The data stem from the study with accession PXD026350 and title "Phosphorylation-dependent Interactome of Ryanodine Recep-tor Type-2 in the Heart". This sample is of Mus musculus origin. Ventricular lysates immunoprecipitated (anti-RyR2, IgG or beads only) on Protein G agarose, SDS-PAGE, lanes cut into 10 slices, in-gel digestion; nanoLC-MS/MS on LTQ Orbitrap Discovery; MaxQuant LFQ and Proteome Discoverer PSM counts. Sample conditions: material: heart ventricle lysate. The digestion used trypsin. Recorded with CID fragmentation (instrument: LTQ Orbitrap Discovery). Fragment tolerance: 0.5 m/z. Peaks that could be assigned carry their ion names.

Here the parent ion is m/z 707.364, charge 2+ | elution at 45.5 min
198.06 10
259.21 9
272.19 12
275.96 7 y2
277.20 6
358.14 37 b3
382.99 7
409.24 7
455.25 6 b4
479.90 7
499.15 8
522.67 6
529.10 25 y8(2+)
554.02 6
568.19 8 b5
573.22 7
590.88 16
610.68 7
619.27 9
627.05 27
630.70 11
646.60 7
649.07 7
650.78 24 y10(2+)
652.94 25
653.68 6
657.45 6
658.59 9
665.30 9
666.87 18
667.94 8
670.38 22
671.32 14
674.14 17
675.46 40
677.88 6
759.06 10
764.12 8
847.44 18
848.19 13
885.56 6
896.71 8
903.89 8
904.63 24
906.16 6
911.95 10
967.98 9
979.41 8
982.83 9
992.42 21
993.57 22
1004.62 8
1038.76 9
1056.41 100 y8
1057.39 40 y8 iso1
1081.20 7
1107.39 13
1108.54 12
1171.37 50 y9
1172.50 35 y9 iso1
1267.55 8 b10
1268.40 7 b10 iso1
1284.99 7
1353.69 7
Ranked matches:
* [Carbamidomethyl]-GKDPLM[Oxidation]YFIEK	highly likely, 85%
Mods: carbamidomethylation on the N-terminus and oxidation on M6
Matched intensity: 37%
Backbone bonds with an ion: 7 of 10
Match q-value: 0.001
Species: Mus musculus